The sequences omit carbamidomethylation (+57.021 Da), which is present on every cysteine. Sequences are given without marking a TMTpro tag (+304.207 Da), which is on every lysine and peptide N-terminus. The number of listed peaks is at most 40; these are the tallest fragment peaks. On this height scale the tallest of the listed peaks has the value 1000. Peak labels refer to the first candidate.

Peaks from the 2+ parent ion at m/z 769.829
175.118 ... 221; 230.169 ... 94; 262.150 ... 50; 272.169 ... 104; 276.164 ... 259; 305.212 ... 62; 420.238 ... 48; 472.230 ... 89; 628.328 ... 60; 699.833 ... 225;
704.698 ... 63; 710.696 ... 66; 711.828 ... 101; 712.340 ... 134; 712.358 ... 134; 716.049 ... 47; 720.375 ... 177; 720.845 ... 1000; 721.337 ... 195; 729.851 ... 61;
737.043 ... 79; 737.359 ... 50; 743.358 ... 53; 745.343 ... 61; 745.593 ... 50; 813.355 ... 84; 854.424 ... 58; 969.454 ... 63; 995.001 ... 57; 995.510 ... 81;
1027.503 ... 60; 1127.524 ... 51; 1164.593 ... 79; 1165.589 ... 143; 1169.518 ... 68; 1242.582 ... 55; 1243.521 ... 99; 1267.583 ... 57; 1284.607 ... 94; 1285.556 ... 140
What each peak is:
* 175.118 = y1 +R
* 420.238 = b1 +D
* 813.355 = b4 +YDD
* 628.328 = y5-H3PO4
* 743.358 = y6-H3PO4
* 720.845 = precursor-H3PO4(2+)
* 305.212 = whole tag
Leading candidate: DYDDMS(ph)PRR, probability 65%; alternatively RDYDDMS(ph)PR, probability 35%

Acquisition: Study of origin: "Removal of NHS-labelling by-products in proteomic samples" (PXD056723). The study covers Homo sapiens and Bos taurus. The protein sample was treated with trypsin for digestion. Recorded with HCD fragmentation (instrument: Orbitrap Ascend).